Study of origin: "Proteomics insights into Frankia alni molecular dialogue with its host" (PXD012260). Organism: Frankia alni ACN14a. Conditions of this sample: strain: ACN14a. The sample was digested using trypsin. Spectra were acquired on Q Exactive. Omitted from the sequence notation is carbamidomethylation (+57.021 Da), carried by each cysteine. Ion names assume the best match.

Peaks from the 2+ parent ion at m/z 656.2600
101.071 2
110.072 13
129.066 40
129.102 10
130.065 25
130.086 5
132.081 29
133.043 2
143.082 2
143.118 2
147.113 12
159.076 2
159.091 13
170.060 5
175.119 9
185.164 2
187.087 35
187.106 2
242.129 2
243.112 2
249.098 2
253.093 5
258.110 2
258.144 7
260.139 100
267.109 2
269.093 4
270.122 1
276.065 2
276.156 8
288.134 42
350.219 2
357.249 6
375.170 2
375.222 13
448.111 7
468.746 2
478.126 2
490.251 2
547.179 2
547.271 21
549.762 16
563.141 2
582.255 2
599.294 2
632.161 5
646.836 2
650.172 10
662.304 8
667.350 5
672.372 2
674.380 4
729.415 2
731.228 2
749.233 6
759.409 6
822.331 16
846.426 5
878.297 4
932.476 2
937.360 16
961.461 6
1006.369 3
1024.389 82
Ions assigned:
y1	147.113
y2	276.156
y3	375.222
y4	490.251
y5	547.271
y6	662.304
y7	822.331
y8	937.360
y9	1024.389
b2	288.134
b3	375.170
y1-H2O	129.102
y1-NH3	130.086
y2-H2O	258.144
y9-H2O	1006.369
b2-H2O	270.122
a2	260.139
DC internal	276.065
DCDG internal	448.111
SDCD internal	478.126
Imm-C(cam)	133.043
Imm-W	159.091
Peptide: TWSDCDGDVEK - 99%
Mods: only the fixed ones | Elemental formula: C53H78N14O23S | Mass error: -2.3 ppm | Explained intensity: 57% | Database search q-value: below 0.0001 | Source protein: Epoxide hydrolase (FRAAL3740, Q0RJC9) | Protein positions: 273-283 | Taxon: Frankia alni | Precursor neutral mass: 1310.505 Da